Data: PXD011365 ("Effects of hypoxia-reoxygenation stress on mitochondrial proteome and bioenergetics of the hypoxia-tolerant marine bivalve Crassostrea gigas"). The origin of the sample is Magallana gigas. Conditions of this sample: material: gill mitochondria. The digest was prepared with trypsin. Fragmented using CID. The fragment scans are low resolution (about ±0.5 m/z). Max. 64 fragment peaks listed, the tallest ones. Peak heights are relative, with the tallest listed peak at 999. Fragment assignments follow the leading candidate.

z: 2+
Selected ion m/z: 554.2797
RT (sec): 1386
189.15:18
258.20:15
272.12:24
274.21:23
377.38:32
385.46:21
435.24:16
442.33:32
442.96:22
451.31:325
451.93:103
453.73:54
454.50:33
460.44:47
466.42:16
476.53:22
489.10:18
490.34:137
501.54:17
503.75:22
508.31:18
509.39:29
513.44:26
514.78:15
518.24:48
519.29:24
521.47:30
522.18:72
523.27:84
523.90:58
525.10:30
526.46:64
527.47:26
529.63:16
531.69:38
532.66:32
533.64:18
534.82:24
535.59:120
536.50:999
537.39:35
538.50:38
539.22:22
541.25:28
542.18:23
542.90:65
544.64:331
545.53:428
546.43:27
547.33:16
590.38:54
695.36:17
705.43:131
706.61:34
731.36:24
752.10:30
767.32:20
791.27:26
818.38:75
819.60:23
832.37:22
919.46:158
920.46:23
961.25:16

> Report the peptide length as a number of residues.
10 residues long.

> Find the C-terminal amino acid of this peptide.
K, that is, lysine.

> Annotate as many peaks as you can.
590.38 (y5); 705.43 (y6 +D); 818.38 (y7 +L); 919.46 (y8 +T); 503.75 (y9++ +S); 518.24 (b5); 731.36 (b7 +NV); 832.37 (b8 +T); 451.31 (y8-H2O++); 272.12 (b3-H2O); 490.34 (a5); 545.53 (p-H2O++); 706.61 (y6 13C); 920.46 (y8 13C)

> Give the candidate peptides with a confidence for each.
TSTLDNVTEK (confidence 99%)